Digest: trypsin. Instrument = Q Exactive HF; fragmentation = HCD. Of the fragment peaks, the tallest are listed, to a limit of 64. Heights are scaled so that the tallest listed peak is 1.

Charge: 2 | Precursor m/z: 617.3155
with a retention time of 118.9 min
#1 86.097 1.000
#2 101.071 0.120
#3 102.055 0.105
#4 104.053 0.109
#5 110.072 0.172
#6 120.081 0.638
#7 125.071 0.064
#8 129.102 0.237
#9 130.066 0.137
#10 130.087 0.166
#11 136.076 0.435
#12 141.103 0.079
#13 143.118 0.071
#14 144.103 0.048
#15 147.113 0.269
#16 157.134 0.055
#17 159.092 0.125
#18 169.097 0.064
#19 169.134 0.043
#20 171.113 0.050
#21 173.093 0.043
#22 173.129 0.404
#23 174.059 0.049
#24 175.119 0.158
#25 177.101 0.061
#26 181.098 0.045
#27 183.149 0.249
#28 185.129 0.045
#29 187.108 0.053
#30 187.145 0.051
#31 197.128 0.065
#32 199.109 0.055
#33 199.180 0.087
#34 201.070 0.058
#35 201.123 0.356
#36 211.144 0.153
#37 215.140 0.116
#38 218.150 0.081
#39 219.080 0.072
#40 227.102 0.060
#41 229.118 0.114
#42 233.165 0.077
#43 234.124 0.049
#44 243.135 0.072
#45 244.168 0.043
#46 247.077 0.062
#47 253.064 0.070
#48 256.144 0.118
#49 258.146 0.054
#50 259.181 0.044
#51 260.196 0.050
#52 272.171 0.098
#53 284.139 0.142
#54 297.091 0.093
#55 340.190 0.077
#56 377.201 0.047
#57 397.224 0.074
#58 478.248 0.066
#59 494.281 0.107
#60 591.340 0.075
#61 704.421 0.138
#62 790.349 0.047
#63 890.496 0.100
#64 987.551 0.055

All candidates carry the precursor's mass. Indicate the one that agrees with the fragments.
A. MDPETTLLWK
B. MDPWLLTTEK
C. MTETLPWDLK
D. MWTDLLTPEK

Candidate B: MDPWLLTTEK. The counts of b and y ions that match are 5 for A, 9 for B, 2 for C and 1 for D.

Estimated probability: 99%
Annotated peaks:
ion	m/z
y1	147.113
y3	377.201
y4	478.248
y5	591.340
y6	704.421
y7	890.496
y8	987.551
y8++	494.281
b2	247.077
y1-H2O	129.102
y1-NH3	130.087
y2-H2O	258.146
a2	219.080
internal-PWL	397.224
L/I immonium	86.097
E immonium	102.055
M immonium	104.053
W immonium	159.092